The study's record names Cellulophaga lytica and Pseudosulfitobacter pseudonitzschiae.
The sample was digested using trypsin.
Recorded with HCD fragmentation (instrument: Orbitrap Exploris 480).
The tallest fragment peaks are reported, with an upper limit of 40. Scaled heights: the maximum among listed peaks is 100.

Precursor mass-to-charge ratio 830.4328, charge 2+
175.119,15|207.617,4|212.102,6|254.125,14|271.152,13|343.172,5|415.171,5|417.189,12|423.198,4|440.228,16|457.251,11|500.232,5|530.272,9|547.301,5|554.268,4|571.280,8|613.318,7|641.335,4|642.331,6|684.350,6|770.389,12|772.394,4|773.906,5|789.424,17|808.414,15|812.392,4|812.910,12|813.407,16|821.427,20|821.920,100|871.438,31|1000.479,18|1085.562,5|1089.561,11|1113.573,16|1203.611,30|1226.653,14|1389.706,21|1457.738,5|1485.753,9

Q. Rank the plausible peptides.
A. NRYLLETGAANPNAR
Match probability: 0.99

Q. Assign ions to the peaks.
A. 821.92 -> p-NH3++, 871.44 -> y9, 1203.61 -> b11, 1389.71 -> y13, 821.43 -> p-H2O++, 1000.48 -> y10, 789.42 -> b6, 1113.57 -> y11, 440.23 -> y4-NH3, 175.12 -> y1, 1226.65 -> y12, 254.13 -> b2-NH3, 271.15 -> b2, 417.19 -> b3-NH3, 770.39 -> y8, 457.25 -> y4, 1089.56 -> b10, 1485.75 -> b14, 530.27 -> b4-NH3, 642.33 -> y6, 212.10 -> internal NP, 343.17 -> y3-NH3, 547.30 -> b4, 554.27 -> y5-NH3, 772.39 -> b6-NH3

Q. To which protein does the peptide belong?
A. Zinc-dependent metalloprotease (Celly_1656, F0RAS4, Cellulophaga lytica), residues 412 to 426.

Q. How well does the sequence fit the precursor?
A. Taking 830.4317 as the calculated m/z, the error equals +1.3 ppm.

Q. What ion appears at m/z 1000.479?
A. m/z 1000.479: y10, the last 10 residues (ETGAANPNAR), charge 1+.